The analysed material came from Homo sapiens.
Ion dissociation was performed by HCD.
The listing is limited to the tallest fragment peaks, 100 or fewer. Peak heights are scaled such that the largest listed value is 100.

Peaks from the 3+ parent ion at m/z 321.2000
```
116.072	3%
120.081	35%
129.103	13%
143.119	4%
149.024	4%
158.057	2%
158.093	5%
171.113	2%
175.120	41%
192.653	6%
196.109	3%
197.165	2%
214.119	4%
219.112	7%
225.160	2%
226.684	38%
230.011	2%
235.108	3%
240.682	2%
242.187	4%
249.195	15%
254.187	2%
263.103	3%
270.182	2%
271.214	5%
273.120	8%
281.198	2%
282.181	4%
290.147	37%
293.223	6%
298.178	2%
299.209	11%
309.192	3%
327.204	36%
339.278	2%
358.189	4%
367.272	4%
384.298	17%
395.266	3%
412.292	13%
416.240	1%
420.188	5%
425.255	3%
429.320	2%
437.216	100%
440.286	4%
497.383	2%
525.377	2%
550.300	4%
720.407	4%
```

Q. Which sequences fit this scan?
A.
- IKGLIFDR (prob. 98%)

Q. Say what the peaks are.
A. 120.081: imm(F) | 143.119: int GL-28 | 158.093: y1-17 | 171.113: int GL | 175.120: y1 | 219.112: y3(2+) | 225.160: b2-17 | 235.108: int FD-28 | 242.187: b2 | 254.187: b5-18(2+) | 263.103: int FD | 271.214: a3 | 273.120: y2-17 | 281.198: b3-18 | 282.181: b3-17 | 290.147: y2 | 299.209: b3 | 384.298: a4 | 395.266: b4-17 | 412.292: b4 | 416.240: y7-17(2+) | 420.188: y3-17 | 437.216: y3 | 497.383: a5 | 525.377: b5 | 550.300: y4 | 720.407: y6

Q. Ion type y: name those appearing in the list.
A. y1, y2, y3, y4 and y6.

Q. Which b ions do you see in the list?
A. b2, b3, b4 and b5.

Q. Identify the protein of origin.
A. Gamma-butyrobetaine dioxygenase (BBOX1, O75936), residues 64 to 71.